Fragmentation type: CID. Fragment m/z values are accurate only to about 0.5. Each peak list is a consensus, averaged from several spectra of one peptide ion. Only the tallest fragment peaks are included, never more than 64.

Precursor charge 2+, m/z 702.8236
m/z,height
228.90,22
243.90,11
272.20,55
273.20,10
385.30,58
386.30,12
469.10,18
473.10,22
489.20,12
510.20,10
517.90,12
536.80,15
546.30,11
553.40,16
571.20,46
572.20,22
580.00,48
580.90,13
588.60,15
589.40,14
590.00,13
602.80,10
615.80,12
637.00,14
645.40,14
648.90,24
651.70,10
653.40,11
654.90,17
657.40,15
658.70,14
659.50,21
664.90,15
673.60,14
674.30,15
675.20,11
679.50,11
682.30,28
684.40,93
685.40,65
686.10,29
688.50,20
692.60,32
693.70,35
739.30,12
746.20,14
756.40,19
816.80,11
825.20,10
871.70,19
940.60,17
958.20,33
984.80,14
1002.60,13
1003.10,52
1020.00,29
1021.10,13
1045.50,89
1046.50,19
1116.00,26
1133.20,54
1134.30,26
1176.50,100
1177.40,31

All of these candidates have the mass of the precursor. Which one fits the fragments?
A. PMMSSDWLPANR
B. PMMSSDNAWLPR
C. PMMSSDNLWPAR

Best fit: B

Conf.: 99%
Assigned peaks:
| m/z | ion |
|---|---|
| 1176.50 | y10 |
| 1045.50 | y9 |
| 385.30 | y3 |
| 272.20 | y2 |
| 1133.20 | b10 |
| 571.20 | y4 |
| 693.70 | parent-H2O 2+ |
| 958.20 | y8 |
| 1177.40 | y10 iso1 |
| 1134.30 | b10 iso1 |
| 648.90 | b6 |
| 572.20 | y4 iso1 |
| 228.90 | b2 |
| 756.40 | y6 |
| 1046.50 | y9 iso1 |
| 588.60 | y10 2+ |
| 386.30 | y3 iso1 |